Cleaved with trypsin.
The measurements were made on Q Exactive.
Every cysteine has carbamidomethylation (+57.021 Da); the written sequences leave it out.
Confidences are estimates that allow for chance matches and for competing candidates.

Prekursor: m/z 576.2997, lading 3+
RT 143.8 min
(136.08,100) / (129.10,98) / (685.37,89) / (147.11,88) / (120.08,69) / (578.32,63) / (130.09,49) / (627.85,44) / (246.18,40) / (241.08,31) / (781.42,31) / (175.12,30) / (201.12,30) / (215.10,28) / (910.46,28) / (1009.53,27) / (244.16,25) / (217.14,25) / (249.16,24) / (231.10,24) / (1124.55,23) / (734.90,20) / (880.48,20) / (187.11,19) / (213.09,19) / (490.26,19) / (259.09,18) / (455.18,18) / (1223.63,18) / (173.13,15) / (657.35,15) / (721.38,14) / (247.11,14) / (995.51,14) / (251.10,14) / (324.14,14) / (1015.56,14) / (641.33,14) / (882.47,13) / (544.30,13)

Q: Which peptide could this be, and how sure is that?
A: {"EEVDVPRAELVDEVK": 0.99}

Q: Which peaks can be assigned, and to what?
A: 129.10 is y1-H2O | 130.09 is y1-NH3 | 147.11 is y1 | 231.10 is a2 | 241.08 is b2-H2O | 246.18 is y2 | 259.09 is b2 | 455.18 is b4-H2O | 578.32 is y10++ | 627.85 is y11++ | 685.37 is y12++ | 734.90 is y13++

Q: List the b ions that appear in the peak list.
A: b2.